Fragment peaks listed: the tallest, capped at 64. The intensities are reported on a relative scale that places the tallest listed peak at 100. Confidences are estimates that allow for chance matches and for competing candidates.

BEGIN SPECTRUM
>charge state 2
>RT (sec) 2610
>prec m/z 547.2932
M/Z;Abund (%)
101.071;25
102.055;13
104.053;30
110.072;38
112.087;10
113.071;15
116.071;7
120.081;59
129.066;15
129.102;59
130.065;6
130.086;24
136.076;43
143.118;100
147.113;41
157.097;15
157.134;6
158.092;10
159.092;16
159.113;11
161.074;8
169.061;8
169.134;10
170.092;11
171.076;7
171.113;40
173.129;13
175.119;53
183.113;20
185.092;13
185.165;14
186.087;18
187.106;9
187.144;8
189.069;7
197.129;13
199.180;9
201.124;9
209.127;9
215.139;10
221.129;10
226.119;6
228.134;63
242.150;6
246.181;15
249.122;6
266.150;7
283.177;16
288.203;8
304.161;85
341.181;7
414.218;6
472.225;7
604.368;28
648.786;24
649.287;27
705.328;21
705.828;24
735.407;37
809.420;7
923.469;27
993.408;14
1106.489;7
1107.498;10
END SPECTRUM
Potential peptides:
  GLGMMGSTIVK, near certain
Mods: none; Molecular formula: C46H84N12O14S2; Monoisotopic mass: 1092.5671 Da; Mass error: +4.3 ppm; Explained intensity: 36%; Cleavages seen: 6 of 10; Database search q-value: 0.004; Protein match: Cytokine-like nuclear factor N-PAC (Ndf, Q8T079); Protein's organism: Drosophila melanogaster; Measured neutral mass: 1092.572 Da; Stretches of unproven order: G1-L2, G6-I9
What each peak is:
147.113  y1+ +K
246.181  y2+ +V
604.368  y6+
735.407  y7+ +M
923.469  y9+ +GM
171.113  b2+ +GL
228.134  b3+ +G
129.102  y1-H2O+
130.086  y1-NH3+
143.118  a2+
104.053  immonium M

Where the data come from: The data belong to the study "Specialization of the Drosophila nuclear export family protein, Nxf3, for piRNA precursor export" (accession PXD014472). The sample was sourced from Drosophila melanogaster. Conditions of this sample: strain: w1118; material: ovary; genotype: wild type (control); time: 3-5 days old; treatment: Nxf3 immunoprecipitation; extract: anti-Nxf3 immunoprecipitate, on-bead trypsin digest. Digestion enzyme: trypsin. Recorded with HCD fragmentation (instrument: Q Exactive HF).